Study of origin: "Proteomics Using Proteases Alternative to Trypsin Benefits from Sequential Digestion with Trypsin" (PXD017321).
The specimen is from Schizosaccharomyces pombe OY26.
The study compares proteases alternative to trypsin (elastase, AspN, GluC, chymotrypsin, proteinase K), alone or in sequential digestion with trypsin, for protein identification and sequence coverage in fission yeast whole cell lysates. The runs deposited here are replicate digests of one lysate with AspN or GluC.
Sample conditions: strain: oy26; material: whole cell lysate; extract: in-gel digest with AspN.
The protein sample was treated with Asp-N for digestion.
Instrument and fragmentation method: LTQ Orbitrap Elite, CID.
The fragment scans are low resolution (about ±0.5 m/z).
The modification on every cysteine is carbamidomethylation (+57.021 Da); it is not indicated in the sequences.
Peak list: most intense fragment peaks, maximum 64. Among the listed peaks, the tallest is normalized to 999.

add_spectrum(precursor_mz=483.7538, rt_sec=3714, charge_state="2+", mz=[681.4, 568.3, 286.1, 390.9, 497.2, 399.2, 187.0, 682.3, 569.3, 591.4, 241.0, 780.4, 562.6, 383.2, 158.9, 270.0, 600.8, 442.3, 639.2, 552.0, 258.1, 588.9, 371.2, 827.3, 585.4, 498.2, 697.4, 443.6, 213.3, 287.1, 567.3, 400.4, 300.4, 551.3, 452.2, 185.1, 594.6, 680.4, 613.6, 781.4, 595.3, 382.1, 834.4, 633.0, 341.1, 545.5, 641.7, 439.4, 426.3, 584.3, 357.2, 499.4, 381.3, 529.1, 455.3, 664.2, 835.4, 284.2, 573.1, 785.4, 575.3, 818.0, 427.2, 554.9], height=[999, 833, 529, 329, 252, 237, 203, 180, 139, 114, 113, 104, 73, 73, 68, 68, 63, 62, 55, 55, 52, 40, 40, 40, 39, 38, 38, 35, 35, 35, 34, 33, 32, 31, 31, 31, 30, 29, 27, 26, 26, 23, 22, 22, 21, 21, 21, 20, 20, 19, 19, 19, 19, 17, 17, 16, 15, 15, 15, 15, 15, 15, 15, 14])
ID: DAVLANIHN
Match probability: 99%
Chemical formula: C41H67N13O14
Calculated mass: 965.4930 Da
Source protein: Homoisocitrate dehydrogenase (lys12, O14104)
Protein positions: 354-362
Organism: Schizosaccharomyces pombe
Ion assignments:
187.0  b2
258.1  a3
270.0  y2
286.1  b3
371.2  a4
383.2  y3
390.9  y7++
399.2  b4
400.4  b4 13C
452.2  b5-H2O
497.2  y4
498.2  y4 13C
567.3  b6-NH3
568.3  y5
569.3  y5 13C
584.3  b6
680.4  b7-NH3
681.4  y6
682.3  y6 13C
697.4  b7
780.4  y7
781.4  y7 13C